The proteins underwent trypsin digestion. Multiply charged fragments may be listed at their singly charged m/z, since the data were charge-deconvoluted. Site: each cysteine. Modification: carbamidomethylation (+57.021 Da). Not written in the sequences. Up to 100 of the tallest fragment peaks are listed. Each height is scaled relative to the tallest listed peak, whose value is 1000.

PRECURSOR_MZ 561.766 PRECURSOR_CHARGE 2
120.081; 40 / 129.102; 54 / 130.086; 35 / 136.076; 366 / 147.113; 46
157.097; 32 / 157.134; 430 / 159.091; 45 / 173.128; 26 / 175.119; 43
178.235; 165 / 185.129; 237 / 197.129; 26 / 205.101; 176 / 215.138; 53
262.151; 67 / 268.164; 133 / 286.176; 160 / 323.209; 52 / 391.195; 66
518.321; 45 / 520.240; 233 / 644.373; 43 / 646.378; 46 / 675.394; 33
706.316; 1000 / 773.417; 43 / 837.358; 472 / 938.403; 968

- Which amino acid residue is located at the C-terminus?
  It is arginine (R).

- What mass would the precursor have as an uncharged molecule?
  The value is 1121.517 Da, the product of (m/z − 1.00728) and 2.

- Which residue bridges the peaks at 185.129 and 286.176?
  The peaks are 101.047 apart, matching threonine (T) with residue mass 101.048.

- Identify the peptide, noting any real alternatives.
  ALTMWEESR
Probability correct: 0.99

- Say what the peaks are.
  m/z 706.316: y5
m/z 938.403: y7
m/z 837.358: y6
m/z 157.134: a2
m/z 185.129: b2
m/z 520.240: y4
m/z 286.176: b3
m/z 268.164: b3-H2O
m/z 262.151: y2
m/z 391.195: y3
m/z 215.138: int. LT
m/z 159.091: imm(W)
m/z 175.119: y1
m/z 197.129: int. LT-H2O

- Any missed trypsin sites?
  Missed cleavages: none.